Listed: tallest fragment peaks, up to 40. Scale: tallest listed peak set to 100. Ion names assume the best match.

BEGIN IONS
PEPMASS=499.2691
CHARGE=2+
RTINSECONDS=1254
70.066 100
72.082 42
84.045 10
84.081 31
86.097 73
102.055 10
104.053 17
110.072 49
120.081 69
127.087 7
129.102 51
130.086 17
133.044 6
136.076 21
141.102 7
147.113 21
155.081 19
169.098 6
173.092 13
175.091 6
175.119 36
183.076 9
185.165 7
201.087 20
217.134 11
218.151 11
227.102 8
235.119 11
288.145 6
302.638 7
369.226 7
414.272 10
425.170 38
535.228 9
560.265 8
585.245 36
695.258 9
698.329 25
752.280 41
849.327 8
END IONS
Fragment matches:
mz,ion
70.07,immonium P
120.08,immonium F
129.10,y(1)-H2O
110.07,immonium H
72.08,immonium V
84.08,immonium K-NH3
147.11,y(1)
130.09,y(1)-NH3
104.05,immonium M
235.12,b(2)
218.15,y(2)
414.27,y(4)
288.15,b(3)-H2O
Peptide candidates:
* HPAFMPVAK (confidence 99%)
Formula: C47H72N12O10S; Calculated monoisotopic mass: 996.5215 Da; Error: +2.1 ppm; Protein's organism: Echinococcus multilocularis

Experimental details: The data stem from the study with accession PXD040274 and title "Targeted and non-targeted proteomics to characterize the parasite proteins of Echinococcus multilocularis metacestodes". Species sampled: Echinococcus multilocularis. The sample: material: metacestode vesicle tissue; method: nanoLC C18, Q Exactive, data-dependent label-free. Enzymatic digestion was performed using trypsin. The experiment used HCD for fragmentation.